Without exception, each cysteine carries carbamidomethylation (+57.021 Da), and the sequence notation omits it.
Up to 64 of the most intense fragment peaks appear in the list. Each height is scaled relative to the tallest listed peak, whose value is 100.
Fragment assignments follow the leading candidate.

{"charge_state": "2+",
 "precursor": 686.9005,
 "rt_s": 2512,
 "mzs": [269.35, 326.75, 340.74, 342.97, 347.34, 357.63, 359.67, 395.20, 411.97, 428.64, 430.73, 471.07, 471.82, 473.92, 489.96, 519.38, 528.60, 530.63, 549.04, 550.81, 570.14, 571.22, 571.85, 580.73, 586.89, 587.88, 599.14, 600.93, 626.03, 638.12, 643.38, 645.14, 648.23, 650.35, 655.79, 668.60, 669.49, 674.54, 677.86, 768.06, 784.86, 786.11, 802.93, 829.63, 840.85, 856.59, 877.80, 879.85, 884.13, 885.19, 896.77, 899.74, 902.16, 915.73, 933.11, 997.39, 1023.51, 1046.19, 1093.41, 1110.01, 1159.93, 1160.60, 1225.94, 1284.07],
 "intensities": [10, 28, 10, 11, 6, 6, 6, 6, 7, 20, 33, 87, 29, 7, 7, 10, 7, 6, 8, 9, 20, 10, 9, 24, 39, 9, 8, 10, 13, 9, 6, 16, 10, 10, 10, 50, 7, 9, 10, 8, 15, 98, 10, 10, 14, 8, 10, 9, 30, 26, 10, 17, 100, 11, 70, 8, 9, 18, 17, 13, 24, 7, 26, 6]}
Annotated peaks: 471.07 = y4 | 342.97 = y6++ +DV | 786.11 = y7 +T | 933.11 = y8 +F | 1046.19 = y9 +L | 580.73 = y10++ +N | 326.75 = b3 +VIN | 586.89 = b5 +LF | 902.16 = b8 +TDV | 768.06 = y7-H2O | 884.13 = b8-H2O | 411.97 = a4 | 570.14 = y5 or b5-NH3 | 677.86 = prec-H2O++ | 587.88 = b5 M+1
Leading candidate: VINLFTDVPQVK (high)
PTMs: none; Elemental formula: C64H105N15O18; Monoisotopic mass: 1371.7762 Da; Mass error: +7.5 ppm; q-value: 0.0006; From protein: ABC-2 type transport system permease protein (C8U37_10141, A0A2T5IQU4); Position in protein: 237-248; Organism: Trichococcus patagoniensis; Measured neutral mass: 1371.786 Da

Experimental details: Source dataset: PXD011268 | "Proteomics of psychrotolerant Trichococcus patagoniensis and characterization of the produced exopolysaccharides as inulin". Derived from Trichococcus patagoniensis. Recorded for this sample: strain: DSM 18806T; material: cells; treatment: growth at 0 °C; extract: French press lysate, in-gel tryptic digest; fraction: gel slice c. Cleaved with trypsin. Instrument: LTQ Orbitrap (fragmentation by CID). MS2 resolution: low (0.5 m/z tolerance).